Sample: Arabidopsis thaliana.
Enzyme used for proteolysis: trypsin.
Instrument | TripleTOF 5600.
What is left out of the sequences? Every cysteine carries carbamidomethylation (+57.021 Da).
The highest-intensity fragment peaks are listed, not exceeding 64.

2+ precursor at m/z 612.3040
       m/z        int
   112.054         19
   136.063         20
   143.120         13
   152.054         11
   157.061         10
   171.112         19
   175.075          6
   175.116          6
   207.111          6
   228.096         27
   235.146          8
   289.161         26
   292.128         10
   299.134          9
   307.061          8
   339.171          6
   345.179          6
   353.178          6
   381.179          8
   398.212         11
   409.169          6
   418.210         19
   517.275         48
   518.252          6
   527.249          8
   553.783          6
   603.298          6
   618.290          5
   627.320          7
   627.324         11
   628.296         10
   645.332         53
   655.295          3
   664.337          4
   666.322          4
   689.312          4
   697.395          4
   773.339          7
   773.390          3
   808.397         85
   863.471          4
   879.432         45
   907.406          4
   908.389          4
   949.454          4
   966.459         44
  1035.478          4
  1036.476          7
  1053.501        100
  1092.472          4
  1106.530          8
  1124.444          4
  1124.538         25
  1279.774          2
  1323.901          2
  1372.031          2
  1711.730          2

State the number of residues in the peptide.
The peptide has 12 residues.

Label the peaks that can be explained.
143.120 (a2); 171.112 (b2); 175.116 (y1); 289.161 (y3); 292.128 (internal YQ); 345.179 (b4); 409.169 (internal SSAY); 418.210 (y4); 517.275 (y5); 518.252 (y10-H2O^2+); 527.249 (y10^2+); 603.298 (p-H2O^2+); 627.320 (y6-H2O); 628.296 (y6-NH3); 645.332 (y6); 689.312 (b7-H2O); 808.397 (y7); 879.432 (y8); 949.454 (y9-NH3); 966.459 (y9); 1035.478 (y10-H2O); 1036.476 (y10-NH3); 1053.501 (y10); 1106.530 (y11-H2O); 1124.538 (y11)

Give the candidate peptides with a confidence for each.
VASSAYQVEGGR - secure

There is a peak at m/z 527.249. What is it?
The peak at m/z 527.249 is the ion y10^2+, which here means the last 10 residues (SSAYQVEGGR), charge 2+.

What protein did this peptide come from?
Myrosinase 1 (TGG1, P37702), residues 51 to 62.